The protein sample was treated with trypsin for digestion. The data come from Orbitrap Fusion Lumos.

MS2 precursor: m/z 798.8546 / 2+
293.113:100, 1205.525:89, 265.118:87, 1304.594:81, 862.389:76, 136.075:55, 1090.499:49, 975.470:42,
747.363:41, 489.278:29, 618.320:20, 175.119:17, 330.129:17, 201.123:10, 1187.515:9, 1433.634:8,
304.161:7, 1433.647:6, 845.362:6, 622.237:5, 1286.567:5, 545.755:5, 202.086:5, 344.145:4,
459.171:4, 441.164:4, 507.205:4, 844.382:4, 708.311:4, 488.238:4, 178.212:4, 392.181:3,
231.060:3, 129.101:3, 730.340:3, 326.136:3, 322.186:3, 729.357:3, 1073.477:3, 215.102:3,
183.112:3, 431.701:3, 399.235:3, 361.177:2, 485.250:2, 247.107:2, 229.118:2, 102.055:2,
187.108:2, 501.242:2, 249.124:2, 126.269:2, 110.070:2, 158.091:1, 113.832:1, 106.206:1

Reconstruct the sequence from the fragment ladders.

Precursor at m/z 798.8546 and 2+, hence neutral mass 1595.695 Da.

y ions in order from the C-terminus, measured from water plus a proton (19.018):
y1 175.119: +156.101 = R
y2 304.161: +129.042 = E
y4 489.278: +185.117 = tentatively G + K, order unknown
y5 618.320: +129.042 = E
y6 747.363: +129.043 = E
y7 862.389: +115.026 = D
y8 975.470: +113.081 = L/I
y9 1090.499: +115.029 = D
y10 1205.525: +115.026 = D
y11 1304.594: +99.069 = V
y12 1433.634: +129.040 = E
Delta mass, final y ion to intact peptide (MH+): 163.07 = Y

Stepping through the b ions from the N-terminus, beginning from a proton (1.007):
b2 293.113: +292.106 = tentatively E + Y, order unknown
b3 392.181: +99.068 = V
b4 507.205: +115.024 = D
b5 622.237: +115.032 = D

Together the steps give YEVDDLDEE{185.117}ER, with each open stretch written as its mass. L = Leu or Ile.

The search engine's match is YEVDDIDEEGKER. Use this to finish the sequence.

185.117: GK, 185.116 by calculation
Its calculated mass is 1595.695 Da, and the precursor gives 1595.695.

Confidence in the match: 99%
Fragment matches:
* 102.06 = imm. E
* 136.08 = imm. Y
* 158.09 = y1-NH3+
* 175.12 = y1+
* 187.11 = internal-VD-CO
* 201.12 = internal-EV-CO
* 215.10 = internal-VD
* 229.12 = internal-EV
* 231.06 = internal-DD
* 265.12 = a2+
* 293.11 = b2+
* 304.16 = y2+
* 326.14 = internal-EVD-H2O
* 330.13 = internal-VDD
* 344.15 = internal-EVD
* 392.18 = b3+
* 431.70 = y7++
* 459.17 = internal-EVDD
* 488.24 = y8++
* 489.28 = y4+
* 507.21 = b4+
* 545.76 = y9++
* 618.32 = y5+
* 622.24 = b5+
* 708.31 = y12-H2O++
* 729.36 = y6-H2O+
* 730.34 = y6-NH3+
* 747.36 = y6+
* 844.38 = y7-H2O+
* 845.36 = y7-NH3+
* 862.39 = y7+
* 975.47 = y8+
* 1073.48 = y9-NH3+
* 1090.50 = y9+
* 1187.52 = y10-H2O+
* 1205.53 = y10+
* 1304.59 = y11+
* 1433.63 = y12+